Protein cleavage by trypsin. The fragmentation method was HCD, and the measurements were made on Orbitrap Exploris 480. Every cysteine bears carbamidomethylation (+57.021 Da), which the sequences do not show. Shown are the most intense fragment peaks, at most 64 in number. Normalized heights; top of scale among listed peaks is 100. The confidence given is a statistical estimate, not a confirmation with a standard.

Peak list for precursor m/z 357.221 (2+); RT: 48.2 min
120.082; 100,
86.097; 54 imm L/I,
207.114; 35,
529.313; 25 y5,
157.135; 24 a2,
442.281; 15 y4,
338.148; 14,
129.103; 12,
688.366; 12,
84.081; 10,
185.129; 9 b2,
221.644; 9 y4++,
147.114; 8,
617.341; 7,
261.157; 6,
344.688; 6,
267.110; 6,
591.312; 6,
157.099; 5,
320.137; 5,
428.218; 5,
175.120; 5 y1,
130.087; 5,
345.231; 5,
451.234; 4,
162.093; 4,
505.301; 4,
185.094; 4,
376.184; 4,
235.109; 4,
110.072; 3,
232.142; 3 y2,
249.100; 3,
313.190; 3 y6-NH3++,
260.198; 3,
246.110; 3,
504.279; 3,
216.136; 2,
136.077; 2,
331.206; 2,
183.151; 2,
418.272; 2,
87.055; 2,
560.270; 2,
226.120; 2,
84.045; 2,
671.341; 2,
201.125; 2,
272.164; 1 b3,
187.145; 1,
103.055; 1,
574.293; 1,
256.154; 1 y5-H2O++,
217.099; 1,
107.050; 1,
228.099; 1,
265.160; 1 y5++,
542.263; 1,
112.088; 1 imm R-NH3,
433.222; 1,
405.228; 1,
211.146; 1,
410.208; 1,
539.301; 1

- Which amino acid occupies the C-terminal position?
  That is arginine (R).

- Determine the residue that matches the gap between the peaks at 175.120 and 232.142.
  They sit 57.022 apart, and that matches glycine (G) (residue mass 57.021).

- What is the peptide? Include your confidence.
  ALSPLGR
Estimated probability: 0.95
Probable second peptide in the scan: FSFPSKDNK, charge 3, m/z 357.18; its peaks: 147.114 is y1; 235.109 is b2; 261.157 is y2; 376.184 is y3; 504.279 is y4; 591.312 is y5; 688.366 is y6